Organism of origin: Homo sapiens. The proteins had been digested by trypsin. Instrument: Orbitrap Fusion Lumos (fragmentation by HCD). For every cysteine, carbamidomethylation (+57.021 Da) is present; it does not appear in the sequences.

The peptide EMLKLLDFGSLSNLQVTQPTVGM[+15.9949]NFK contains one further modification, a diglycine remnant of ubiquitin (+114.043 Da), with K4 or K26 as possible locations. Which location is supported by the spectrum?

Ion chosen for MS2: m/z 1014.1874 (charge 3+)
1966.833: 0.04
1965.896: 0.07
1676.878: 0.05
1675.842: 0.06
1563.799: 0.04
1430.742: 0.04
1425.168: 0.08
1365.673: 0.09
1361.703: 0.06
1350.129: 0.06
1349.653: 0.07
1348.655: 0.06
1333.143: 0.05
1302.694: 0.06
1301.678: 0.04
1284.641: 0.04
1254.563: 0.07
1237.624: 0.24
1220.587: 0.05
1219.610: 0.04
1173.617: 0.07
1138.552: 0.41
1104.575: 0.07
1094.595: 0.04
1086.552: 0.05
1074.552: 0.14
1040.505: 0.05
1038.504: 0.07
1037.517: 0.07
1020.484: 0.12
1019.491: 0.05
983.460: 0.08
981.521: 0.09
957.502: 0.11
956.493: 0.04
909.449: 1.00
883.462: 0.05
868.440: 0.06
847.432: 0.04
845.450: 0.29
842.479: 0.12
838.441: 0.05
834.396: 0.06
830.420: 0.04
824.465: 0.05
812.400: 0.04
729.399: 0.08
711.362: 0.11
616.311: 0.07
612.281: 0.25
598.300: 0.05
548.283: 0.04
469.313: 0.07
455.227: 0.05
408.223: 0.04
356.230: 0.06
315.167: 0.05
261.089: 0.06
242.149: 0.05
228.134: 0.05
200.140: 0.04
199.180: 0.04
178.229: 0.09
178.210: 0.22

Agreement with y5 at 612.281, y8 at 909.449 and y10 at 1138.552 is found for K4 but not for K26. Site assignment: K4 (EMLK[+114.0429]LLDFGSLSNLQVTQPTVGM[+15.9949]NFK).

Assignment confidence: 99%
Matched peaks:
ion	m/z
internal-NL-CO	200.140
internal-NL	228.134
internal-LQ	242.149
b2	261.089
internal-LSN	315.167
internal-LK[+114.0429]	356.230
y3	408.223
y8(2+)	455.227
internal-LK[+114.0429]L	469.313
y5-CH4SO	548.283
b4-H2O	598.300
y5	612.281
b4	616.311
b5	729.399
y7	812.400
b6-H2O	824.465
b14(2+)	838.441
b6	842.479
y8-CH4SO	845.450
y8	909.449
b7	957.502
y9-H2O	1019.491
y9-NH3	1020.484
y9	1037.517
y10-CH4SO	1074.552
b8-H2O	1086.552
b8	1104.575
y10	1138.552
y11-H2O	1219.610
y11-NH3	1220.587
y11	1237.624
y12-CH4SO	1301.678
y12-NH3	1348.655
y12-NH3 13C	1349.653
b11	1361.703
y12	1365.673
b12-H2O	1430.742